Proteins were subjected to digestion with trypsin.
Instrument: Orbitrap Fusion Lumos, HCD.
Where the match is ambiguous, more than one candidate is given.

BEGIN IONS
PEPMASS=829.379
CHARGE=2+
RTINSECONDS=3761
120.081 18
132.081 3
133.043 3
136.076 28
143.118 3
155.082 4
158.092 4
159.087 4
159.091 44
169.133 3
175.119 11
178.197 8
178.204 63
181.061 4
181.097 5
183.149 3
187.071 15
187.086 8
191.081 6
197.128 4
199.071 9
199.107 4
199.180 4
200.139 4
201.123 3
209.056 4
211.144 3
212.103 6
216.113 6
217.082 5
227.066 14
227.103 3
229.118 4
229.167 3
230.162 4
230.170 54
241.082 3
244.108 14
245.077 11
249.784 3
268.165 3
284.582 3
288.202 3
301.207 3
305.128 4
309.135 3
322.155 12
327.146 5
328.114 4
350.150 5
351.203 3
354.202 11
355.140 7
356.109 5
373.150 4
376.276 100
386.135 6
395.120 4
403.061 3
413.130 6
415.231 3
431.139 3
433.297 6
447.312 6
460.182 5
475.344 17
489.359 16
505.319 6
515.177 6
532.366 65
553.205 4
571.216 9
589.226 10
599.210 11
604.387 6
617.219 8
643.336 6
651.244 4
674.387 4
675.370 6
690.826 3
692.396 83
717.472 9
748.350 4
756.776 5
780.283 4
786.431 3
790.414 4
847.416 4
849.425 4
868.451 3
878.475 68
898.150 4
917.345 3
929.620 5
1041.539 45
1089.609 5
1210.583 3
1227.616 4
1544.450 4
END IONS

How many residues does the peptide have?
The peptide has 11 residues.

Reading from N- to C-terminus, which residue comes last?
Lysine (K).

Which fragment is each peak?
133.043 imm C(cam), 136.076 imm Y, 159.091 imm W, 187.071 internal EG, 216.113 internal GW-CO, 217.082 a2, 227.066 b2-H2O, 230.170 intact tag, 244.108 internal GW, 245.077 b2, 322.155 internal WY-CO, 350.150 internal WY, 355.140 internal EGW-H2O, 356.109 b3-H2O, 373.150 internal EGW, 376.276 y1, 413.130 b4-H2O, 431.139 b4, 475.344 y2, 532.366 y3, 589.226 a5, 599.210 b5-H2O, 617.219 b5, 674.387 y4-H2O, 675.370 y4-NH3, 692.396 y4, 780.283 b6, 878.475 y5, 1041.539 y6, 1210.583 y7-NH3, 1227.616 y7

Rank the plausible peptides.
EDEGWYWC[Carbamidomethyl]GVK[TMT6plex] (99%)